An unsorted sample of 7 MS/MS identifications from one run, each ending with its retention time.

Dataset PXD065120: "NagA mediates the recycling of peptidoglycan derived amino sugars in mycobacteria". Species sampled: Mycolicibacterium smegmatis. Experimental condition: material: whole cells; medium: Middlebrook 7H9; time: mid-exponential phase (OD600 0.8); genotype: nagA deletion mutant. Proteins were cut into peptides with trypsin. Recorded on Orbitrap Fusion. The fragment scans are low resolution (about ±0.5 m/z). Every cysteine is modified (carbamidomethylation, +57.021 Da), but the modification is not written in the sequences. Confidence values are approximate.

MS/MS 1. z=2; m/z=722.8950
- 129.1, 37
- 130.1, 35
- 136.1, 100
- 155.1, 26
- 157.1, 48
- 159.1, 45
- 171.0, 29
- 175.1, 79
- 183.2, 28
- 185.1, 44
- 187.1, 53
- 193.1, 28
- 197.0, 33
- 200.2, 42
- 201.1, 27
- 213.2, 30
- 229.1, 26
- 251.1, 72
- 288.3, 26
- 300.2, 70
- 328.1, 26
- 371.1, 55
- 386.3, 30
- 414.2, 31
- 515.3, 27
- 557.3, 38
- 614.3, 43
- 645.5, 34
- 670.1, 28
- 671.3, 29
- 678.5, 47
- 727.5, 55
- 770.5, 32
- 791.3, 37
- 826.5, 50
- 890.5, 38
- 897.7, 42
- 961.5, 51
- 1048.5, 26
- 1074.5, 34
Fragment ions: 175.1 y1 +R | 678.5 y5 | 791.3 y6 +L | 890.5 y7 +V | 961.5 y8 +A | 1074.5 y9 +L | 187.1 b2 +GE | 300.2 b3 +L | 371.1 b4 +A | 157.1 y1-H2O | 159.1 a2
Sequence: GELALAVLVEQM[Oxidation]R
Assignment confidence: confident, 99%
tR = 85.7 min

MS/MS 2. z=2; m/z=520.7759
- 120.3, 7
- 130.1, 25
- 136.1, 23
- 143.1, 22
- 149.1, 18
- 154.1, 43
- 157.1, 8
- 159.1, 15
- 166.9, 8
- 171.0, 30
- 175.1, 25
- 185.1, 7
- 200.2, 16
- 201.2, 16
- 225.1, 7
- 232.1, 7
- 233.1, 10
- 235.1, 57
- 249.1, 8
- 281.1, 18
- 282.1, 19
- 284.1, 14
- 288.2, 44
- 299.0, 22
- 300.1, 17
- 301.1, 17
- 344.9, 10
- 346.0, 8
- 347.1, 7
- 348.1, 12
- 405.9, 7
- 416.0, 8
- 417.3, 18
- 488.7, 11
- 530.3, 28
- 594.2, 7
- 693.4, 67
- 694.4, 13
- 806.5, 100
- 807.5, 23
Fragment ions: 175.1 y1 +R | 288.2 y2 +I | 417.3 y3 +E | 530.3 y4 +L | 693.4 y5 +Y | 806.5 y6 +L | 235.1 b2 +SM[Oxidation] | 348.1 b3 +L | 157.1 y1-H2O | 136.1 immonium Y | 694.4 y5 isotope | 807.5 y6 isotope
Sequence: SM[Oxidation]LYLEIR
Assignment confidence: confident, 99%
tR = 55.8 min

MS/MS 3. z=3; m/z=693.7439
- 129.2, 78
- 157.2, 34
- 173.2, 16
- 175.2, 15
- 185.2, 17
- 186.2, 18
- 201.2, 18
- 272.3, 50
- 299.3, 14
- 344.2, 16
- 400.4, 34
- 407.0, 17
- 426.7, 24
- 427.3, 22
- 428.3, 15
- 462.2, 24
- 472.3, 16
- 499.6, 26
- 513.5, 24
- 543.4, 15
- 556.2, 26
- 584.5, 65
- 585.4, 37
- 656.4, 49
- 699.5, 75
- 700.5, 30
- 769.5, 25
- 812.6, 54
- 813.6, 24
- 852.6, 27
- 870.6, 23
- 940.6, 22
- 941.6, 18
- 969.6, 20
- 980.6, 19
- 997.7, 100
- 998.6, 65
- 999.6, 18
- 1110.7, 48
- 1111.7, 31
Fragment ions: 175.2 y1 +R | 272.3 y2 +P | 400.4 y3 +K | 513.5 y4 +L | 584.5 y5 +A | 699.5 y6 +D | 812.6 y7 +L | 407.0 y7^2 | 940.6 y8 +Q | 997.7 y9 +G | 499.6 y9^2 | 1110.7 y10 +L | 556.2 y10^2 | 185.2 b2 +AL | 543.4 b5 +KDD | 656.4 b6 +I | 769.5 b7 +I | 870.6 b8 +T | 969.6 b9 +V | 980.6 y9-NH3 | 852.6 b8-H2O | 157.2 a2 or y1-H2O | 700.5 y6 isotope | 813.6 y7 isotope | 998.6 y9 isotope | 1111.7 y10 isotope
Sequence: ALKDDIITVLGQLDALKPR
Assignment confidence: confident, 99%
tR = 103.8 min

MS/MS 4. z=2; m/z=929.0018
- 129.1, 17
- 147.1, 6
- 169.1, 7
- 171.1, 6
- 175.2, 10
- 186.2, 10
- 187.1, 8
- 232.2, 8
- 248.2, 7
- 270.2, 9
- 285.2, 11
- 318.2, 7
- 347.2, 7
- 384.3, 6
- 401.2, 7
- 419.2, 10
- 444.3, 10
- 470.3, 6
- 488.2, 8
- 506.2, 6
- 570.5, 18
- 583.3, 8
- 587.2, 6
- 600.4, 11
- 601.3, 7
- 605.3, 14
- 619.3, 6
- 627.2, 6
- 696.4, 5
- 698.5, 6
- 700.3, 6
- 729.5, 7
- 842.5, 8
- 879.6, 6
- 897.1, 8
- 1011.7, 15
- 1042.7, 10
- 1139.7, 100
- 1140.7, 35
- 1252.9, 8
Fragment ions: 147.1 y1 +K | 248.2 y2 +T | 444.3 y4 +PV | 600.4 y5 +R | 729.5 y6 +E | 842.5 y7 +L | 1042.7 y9 +IS | 1139.7 y10 +P | 570.5 y10^2 | 1252.9 y11 +L | 627.2 y11^2 | 879.6 y16^2 | 187.1 b2 +VS | 605.3 b6 | 129.1 y1-H2O | 169.1 b2-H2O | 270.2 b3-H2O | 587.2 b6-H2O | 700.3 b7-H2O | 1140.7 y10 isotope
Sequence: VSTSDDLPISLERPVTK
Assignment confidence: confident, 99%
tR = 55.8 min

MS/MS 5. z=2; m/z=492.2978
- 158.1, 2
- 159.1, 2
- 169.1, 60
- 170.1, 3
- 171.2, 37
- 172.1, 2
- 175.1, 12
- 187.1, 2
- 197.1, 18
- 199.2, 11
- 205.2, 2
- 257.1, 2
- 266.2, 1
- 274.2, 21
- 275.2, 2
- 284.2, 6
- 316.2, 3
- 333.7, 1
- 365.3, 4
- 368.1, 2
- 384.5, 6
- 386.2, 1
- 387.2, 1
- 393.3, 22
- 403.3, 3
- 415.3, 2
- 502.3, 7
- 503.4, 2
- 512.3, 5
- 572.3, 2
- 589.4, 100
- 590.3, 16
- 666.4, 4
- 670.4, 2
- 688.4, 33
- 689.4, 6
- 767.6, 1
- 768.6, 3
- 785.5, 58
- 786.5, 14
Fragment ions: 175.1 y1 +R | 274.2 y2 +V | 403.3 y3 +E | 502.3 y4 +V | 589.4 y5 +S | 688.4 y6 +V | 785.5 y7 +P | 393.3 y7^2 | 199.2 b2 +VV | 257.1 y2-NH3 | 572.3 y5-NH3 | 670.4 y6-H2O | 171.2 a2 | 503.4 y4 isotope | 590.3 y5 isotope | 689.4 y6 isotope | 786.5 y7 isotope
Sequence: VVPVSVEVR
Assignment confidence: confident, 99%
tR = 39.3 min

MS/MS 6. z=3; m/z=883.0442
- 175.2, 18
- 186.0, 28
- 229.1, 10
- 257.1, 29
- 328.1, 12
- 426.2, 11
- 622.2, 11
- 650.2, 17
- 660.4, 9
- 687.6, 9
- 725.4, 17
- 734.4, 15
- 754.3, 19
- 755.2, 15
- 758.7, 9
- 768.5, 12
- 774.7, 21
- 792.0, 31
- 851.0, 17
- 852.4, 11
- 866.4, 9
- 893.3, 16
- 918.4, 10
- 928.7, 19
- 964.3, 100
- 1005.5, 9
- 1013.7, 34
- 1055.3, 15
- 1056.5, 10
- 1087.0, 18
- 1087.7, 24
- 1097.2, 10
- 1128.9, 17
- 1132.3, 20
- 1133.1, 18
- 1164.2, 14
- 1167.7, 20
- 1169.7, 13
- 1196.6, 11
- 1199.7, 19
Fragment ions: 175.2 y1 +R | 754.3 y6 | 1055.3 y9 +ADD | 734.4 y14^2 | 792.0 y15^2 +D | 893.3 y17^2 +SD | 928.7 y18^2 +A | 964.3 y19^2 +A | 1013.7 y20^2 +V | 1087.0 y21^2 +M[Oxidation] | 186.0 b2 +NA | 257.1 b3 +A | 328.1 b4 +A | 622.2 b6 +M[Oxidation]M[Oxidation] | 768.5 b16^2 | 229.1 a3 or y2-NH3 | 725.4 y14-H2O^2 or y21^3
Sequence: NAAAM[Oxidation]M[Oxidation]VAASDDRGAAGADDTEFMAR
Assignment confidence: confident, 99%
tR = 42.2 min

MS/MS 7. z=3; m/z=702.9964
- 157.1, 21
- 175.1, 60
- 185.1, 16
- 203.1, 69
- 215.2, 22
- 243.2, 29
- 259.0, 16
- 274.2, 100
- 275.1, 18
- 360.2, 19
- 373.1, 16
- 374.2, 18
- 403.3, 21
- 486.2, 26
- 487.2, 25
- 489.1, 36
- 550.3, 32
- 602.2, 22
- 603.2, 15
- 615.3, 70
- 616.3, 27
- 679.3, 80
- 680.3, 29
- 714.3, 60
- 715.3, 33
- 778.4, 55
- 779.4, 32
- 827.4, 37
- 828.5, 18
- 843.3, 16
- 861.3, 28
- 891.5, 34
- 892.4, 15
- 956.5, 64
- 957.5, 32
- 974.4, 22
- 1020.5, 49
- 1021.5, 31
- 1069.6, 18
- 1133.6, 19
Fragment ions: 175.1 y1 +R | 274.2 y2 +V | 403.3 y3 +E | 550.3 y4 +M[Oxidation] | 679.3 y5 +E | 778.4 y6 +V | 891.5 y7 +L | 1020.5 y8 +E | 1133.6 y9 +I | 203.1 b2 +SD | 373.1 b4 +AV | 861.3 b8 | 974.4 b9 +L | 157.1 y1-H2O | 185.1 b2-H2O | 843.3 b8-H2O | 680.3 y5 isotope | 892.4 y7 isotope | 1021.5 y8 isotope
Sequence: SDAVDDEELIELVEM[Oxidation]EVR
Assignment confidence: confident, 99%
tR = 107.3 min